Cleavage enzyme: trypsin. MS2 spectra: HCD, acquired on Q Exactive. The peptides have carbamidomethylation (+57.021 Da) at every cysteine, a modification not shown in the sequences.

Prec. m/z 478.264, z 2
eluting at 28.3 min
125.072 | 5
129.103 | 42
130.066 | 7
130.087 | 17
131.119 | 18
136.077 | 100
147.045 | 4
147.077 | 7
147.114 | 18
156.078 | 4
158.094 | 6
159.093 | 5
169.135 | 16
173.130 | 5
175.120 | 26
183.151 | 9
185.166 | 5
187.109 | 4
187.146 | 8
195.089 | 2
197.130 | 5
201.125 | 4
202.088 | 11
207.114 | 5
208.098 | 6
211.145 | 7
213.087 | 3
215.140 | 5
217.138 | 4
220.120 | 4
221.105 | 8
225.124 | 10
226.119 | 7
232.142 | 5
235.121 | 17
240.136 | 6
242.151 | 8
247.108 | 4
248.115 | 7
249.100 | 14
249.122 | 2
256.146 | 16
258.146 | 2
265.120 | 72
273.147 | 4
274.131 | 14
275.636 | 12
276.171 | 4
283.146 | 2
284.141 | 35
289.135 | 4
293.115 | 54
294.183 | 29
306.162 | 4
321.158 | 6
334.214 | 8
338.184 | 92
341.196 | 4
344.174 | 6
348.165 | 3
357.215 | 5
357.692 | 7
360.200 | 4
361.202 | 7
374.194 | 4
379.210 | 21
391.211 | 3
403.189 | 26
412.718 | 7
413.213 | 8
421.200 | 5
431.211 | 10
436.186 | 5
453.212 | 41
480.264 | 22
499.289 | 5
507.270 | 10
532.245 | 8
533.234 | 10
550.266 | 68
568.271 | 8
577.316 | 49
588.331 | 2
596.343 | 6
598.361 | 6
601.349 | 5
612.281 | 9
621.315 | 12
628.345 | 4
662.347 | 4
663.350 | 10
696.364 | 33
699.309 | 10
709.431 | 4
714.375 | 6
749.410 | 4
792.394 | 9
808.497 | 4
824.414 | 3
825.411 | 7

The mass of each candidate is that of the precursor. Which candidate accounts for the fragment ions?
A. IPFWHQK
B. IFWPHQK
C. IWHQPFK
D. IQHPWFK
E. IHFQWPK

Selected: D, IQHPWFK. For the b and y ions, the match counts are 2 for A, 1 for B, 4 for C, 9 for D and 1 for E.

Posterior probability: 98%
Interpreted peaks:
  147.114 y1
  294.183 y2
  480.264 y3
  577.316 y4
  714.375 y5
  357.692 y5++
  242.151 b2
  379.210 b3
  662.347 b5
  129.103 y1-H2O
  130.087 y1-NH3
  276.171 y2-H2O
  825.411 y6-NH3
  225.124 b2-NH3
  361.202 b3-H2O
  792.394 b6-NH3
  159.093 immonium W